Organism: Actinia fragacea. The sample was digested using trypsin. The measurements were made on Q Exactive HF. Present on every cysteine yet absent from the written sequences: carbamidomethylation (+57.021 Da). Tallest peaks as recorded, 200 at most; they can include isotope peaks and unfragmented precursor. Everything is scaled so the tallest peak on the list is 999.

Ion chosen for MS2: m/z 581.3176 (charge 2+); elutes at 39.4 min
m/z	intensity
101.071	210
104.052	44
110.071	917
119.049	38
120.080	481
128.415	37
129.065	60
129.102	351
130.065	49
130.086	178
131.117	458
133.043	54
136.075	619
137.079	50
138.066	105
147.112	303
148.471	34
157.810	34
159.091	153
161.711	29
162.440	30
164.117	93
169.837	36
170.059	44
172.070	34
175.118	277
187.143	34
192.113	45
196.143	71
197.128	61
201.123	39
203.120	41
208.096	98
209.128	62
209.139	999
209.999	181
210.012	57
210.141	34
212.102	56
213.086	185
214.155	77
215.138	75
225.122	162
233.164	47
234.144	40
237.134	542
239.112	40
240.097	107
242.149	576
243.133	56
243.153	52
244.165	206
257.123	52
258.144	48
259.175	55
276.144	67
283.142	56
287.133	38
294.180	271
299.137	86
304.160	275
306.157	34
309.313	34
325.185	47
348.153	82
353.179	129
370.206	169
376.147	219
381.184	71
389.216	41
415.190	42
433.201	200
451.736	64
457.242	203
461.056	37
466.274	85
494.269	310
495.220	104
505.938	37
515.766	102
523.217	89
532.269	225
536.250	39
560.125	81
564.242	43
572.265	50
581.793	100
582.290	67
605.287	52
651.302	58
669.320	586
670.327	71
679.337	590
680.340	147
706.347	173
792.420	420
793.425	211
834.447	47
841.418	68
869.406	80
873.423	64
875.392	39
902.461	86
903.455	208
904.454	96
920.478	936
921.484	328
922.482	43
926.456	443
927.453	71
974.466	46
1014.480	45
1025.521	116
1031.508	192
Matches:
1. LQQLFVEER (0.99)
Molecular formula: C52H84N14O16
Calculated monoisotopic mass: 1160.6190 Da
Error: +1.4 ppm
Intensity explained: 36%
Backbone bonds with an ion: 7 of 8
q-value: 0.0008
Termini: one end was not made by the enzyme
Order not shown by the fragments: L1-Q2
Assigned peaks: 175.12 (y1+), 304.16 (y2+), 433.20 (y3+), 532.27 (y4+), 679.34 (y5+), 792.42 (y6+), 920.48 (y7+), 242.15 (b2+), 370.21 (b3+), 287.13 (y2-NH3+), 415.19 (y3-H2O+), 902.46 (y7-H2O+), 903.46 (y7-NH3+), 451.74 (y7-H2O++), 1031.51 (y8-NH3+), 515.77 (y8-H2O++), 225.12 (b2-NH3+), 353.18 (b3-NH3+), 214.16 (a2+), 389.22 (int. QLF), 101.07 (immonium Q), 120.08 (immonium F), 243.15 (b2+ 13C), 680.34 (y5+ 13C), 793.43 (y6+ 13C), 904.45 (y7-NH3+ 13C), 921.48 (y7+ 13C), 922.48 (y7+ 13C2)